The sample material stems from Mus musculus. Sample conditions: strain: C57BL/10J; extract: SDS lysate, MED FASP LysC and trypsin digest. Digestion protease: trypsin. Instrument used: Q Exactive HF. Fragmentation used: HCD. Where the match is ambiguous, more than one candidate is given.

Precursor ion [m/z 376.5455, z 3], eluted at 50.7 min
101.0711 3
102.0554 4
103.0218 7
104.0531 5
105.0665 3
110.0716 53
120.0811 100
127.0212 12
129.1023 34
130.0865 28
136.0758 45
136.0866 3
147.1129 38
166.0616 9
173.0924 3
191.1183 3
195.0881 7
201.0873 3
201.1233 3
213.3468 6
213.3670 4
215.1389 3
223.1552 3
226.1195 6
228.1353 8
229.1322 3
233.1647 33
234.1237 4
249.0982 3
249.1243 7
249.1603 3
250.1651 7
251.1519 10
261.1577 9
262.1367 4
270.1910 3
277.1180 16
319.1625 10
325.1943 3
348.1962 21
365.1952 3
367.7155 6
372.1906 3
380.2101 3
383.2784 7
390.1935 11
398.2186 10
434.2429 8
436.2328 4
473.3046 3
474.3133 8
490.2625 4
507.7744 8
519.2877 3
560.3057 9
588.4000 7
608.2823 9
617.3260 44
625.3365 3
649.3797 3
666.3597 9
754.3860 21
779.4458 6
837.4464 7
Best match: LFIHGGLAGDK
Certainty: 99%
Modified residues: none | Chemical formula: C52H82N14O14 | Explained intensity: 63% | Cleavages seen: 10 of 10 | From protein: Rab9 effector protein with kelch motifs (Rabepk, Q8VCH5) | Measured neutral mass: 1126.615 Da | Order not fixed by the main ion series: none
Fragment matches:
101.0711 3 n/a
102.0554 4 n/a
103.0218 7 n/a
104.0531 5 n/a
105.0665 3 n/a
110.0716 53 immonium H
120.0811 100 immonium F
127.0212 12 n/a
129.1023 34 y1-H2O+
130.0865 28 y1-NH3+
136.0758 45 n/a
136.0866 3 n/a
147.1129 38 y1+
166.0616 9 n/a
173.0924 3 n/a
191.1183 3 n/a
195.0881 7 internal-HG
201.0873 3 n/a
201.1233 3 n/a
213.3468 6 n/a
213.3670 4 n/a
215.1389 3 n/a
223.1552 3 internal-IH-CO
226.1195 6 n/a
228.1353 8 internal-GGL
229.1322 3 n/a
233.1647 33 a2+
234.1237 4 n/a
249.0982 3 n/a
249.1243 7 n/a
249.1603 3 n/a
250.1651 7 n/a
251.1519 10 internal-IH
261.1577 9 b2+
262.1367 4 y2+
270.1910 3 n/a
277.1180 16 n/a
319.1625 10 y3+
325.1943 3 n/a
348.1962 21 n/a
365.1952 3 internal-IHGG
367.7155 6 n/a
372.1906 3 y4-H2O+
380.2101 3 n/a
383.2784 7 n/a
390.1935 11 y4+
398.2186 10 internal-FIH
434.2429 8 y9++
436.2328 4 n/a
473.3046 3 n/a
474.3133 8 n/a
490.2625 4 n/a
507.7744 8 y10++
519.2877 3 n/a
560.3057 9 y6+
588.4000 7 n/a
608.2823 9 n/a
617.3260 44 y7+
625.3365 3 b6+
649.3797 3 n/a
666.3597 9 n/a
754.3860 21 y8+
779.4458 6 n/a
837.4464 7 n/a